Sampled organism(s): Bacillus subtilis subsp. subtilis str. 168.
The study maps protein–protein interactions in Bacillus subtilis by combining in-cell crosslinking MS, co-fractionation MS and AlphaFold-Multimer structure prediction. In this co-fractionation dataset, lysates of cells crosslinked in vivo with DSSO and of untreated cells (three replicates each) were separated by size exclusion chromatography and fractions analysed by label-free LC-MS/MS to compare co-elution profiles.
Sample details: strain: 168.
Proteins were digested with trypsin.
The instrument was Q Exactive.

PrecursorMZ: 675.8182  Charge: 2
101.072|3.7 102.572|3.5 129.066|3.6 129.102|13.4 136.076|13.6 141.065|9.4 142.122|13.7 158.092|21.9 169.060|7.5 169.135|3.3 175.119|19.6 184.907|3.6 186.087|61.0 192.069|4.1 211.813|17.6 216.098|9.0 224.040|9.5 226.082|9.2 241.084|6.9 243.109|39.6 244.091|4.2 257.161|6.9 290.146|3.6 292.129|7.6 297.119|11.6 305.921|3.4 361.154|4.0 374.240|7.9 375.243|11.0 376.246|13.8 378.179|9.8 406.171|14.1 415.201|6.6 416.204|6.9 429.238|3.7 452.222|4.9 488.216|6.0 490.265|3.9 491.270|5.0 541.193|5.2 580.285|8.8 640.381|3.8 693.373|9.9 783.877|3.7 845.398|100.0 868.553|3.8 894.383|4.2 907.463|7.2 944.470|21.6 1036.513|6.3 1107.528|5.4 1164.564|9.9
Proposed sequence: EGQEDVIQYNR
Match confidence: 98%
Modifications: none | Elemental formula: C56H87N17O22 | Calculated monoisotopic mass: 1349.6212 Da | Precursor error: +0.5 ppm | Bond coverage: 7 of 10 | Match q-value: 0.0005 | Measured neutral mass: 1349.622 Da
Ions assigned:
158.092  y1-NH3+
175.119  y1+
406.171  internal QYN
136.076  imm Y
297.119  b3-H2O+
1164.564  y9+
693.373  y5+
580.285  y4+
169.060  b2-H2O+
907.463  y7+
1036.513  y8+
541.193  b5-H2O+
452.222  y3+
101.072  imm Q